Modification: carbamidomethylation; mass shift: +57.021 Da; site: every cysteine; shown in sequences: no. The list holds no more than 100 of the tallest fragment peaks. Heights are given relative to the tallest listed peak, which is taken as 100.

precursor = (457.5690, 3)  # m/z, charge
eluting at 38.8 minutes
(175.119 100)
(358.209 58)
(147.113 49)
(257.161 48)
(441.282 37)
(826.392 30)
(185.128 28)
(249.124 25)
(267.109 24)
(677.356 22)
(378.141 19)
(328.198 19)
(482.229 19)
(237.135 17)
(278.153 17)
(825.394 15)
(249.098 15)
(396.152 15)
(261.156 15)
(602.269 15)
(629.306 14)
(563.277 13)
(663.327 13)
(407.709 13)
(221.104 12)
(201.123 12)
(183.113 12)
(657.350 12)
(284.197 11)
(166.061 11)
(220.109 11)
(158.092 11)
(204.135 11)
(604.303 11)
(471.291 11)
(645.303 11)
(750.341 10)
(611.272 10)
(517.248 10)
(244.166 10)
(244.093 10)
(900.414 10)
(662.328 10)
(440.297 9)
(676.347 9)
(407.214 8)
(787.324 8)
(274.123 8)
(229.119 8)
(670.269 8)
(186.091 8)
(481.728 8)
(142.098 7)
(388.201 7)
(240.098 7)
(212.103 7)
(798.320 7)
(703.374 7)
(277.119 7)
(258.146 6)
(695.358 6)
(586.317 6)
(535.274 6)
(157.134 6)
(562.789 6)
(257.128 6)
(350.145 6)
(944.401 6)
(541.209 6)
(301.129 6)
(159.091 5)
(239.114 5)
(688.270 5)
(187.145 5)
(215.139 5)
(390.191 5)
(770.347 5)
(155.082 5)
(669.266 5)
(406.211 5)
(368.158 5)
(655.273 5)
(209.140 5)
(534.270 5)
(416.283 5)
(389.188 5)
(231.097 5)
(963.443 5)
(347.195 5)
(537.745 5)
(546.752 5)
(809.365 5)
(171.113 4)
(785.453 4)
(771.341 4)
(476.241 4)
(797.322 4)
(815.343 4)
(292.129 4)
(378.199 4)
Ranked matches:
1. LDQNDKADIPGGK | 99%
Mods: none; Molecular formula: C57H95N17O22; Calculated mass: 1369.6838 Da; Error: +1.0 ppm; From protein: Serpin family F member 2 (Serpinf2, A0A8I6AQI7); Protein positions: 526-538; Species: Rattus norvegicus; Residues whose order the peaks leave open: Q3-D5
Peak labels:
- 147.113: y1
- 201.123: a2
- 204.135: y2
- 229.119: b2
- 261.156: y3
- 358.209: y4
- 471.291: y5
- 562.789: y11-18(2+)
- 563.277: y11-17(2+)
- 586.317: y6
- 629.306: y12(2+)
- 657.350: y7
- 785.453: y8
- 900.414: b8

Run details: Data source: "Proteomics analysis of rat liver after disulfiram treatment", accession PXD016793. The material is from Rattus norvegicus. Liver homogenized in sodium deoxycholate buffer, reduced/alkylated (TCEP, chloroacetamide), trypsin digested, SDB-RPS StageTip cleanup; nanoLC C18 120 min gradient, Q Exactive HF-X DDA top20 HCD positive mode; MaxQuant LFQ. Recorded for this sample: strain: Sprague-Dawley; material: liver; treatment: disulfiram; dose: 100 mg/kg body weight; medium: standard diet; time: 12 weeks. Protease: trypsin. MS/MS fragmentation: HCD.